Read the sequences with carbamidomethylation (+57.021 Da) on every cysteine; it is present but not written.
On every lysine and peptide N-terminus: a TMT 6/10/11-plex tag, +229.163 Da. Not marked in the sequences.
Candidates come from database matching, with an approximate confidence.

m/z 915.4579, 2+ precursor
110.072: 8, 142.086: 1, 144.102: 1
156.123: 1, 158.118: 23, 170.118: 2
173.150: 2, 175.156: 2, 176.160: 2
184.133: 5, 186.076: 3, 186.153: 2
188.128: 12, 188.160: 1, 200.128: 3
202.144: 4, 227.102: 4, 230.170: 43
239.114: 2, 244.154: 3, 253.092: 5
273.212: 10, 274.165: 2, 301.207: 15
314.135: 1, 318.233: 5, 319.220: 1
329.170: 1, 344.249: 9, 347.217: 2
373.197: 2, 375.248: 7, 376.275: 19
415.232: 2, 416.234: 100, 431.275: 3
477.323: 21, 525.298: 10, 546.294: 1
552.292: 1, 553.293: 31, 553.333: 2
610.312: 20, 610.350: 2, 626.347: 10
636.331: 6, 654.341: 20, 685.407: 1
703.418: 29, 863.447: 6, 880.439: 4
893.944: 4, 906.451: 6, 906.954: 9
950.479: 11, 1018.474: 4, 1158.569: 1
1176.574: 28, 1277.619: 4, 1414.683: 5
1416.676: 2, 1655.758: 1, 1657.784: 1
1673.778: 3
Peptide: AN(deam)HTPESCPETK
Probability correct: 0.99
PTMs: deamidation on N2 | Chemical formula: C71[13C]8H126N18[15N]2O27S | Calculated monoisotopic mass: 1828.9031 Da | Error: -1.0 ppm | Explained intensity: 74% | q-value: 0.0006 | Protein match: Titin (Ttn, A2ASS6) | Neutral mass: 1828.901 Da
Assignments: 110.072 = immonium H; 227.102 = PE internal; 230.170 = whole tag; 239.114 = HT internal; 253.092 = N(deam)H internal; 273.212 = a(1)+; 301.207 = b(1)+; 314.135 = PES internal; 376.275 = y(1)+; 416.234 = b(2)+; 477.323 = y(2)+; 525.298 = a(3)+; 553.293 = b(3)+; 626.347 = a(4)+; 636.331 = b(4)-H2O+; 654.341 = b(4)+; 685.407 = y(4)-H2O+; 703.418 = y(4)+; 863.447 = y(5)+; 880.439 = b(6)+; 906.451 = precursor-H2O++; 906.954 = precursor-NH3++; 950.479 = y(6)+; 1158.569 = y(8)-H2O+; 1176.574 = y(8)+; 1277.619 = y(9)+; 1414.683 = y(10)+

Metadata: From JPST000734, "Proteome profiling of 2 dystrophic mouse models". The sample was prepared from Mus musculus. Peptides were produced with trypsin as the protease. Spectra were acquired by HCD fragmentation; the instrument was Q Exactive.